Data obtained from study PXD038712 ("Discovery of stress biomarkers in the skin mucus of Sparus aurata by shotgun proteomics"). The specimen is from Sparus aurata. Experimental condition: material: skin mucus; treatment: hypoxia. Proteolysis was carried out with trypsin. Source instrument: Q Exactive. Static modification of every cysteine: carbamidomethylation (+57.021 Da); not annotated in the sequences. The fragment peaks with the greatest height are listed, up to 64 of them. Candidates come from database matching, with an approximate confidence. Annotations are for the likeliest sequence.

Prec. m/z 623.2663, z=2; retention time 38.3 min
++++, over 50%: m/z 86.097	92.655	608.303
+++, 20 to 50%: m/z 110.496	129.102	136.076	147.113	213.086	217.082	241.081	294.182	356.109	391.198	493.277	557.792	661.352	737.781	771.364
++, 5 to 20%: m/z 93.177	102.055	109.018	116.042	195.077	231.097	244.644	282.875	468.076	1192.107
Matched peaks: 102.055 = a1; 129.102 = y1-H2O; 136.076 = imm Y; 147.113 = y1; 217.082 = int DT; 231.097 = a2; 241.081 = b2-H2O; 294.182 = y2; 356.109 = b3-H2O; 493.277 = y4; 608.303 = y5; 771.364 = y6
Likeliest peptide: EEDTYDAQFK - 99%
Modifications: none; Elemental formula: C54H76N12O22; Matched intensity: 46%; Cleavages seen: 5 of 9; Protein's organism: Sparus aurata; Order not shown by the fragments: E1-T4, A7-Q8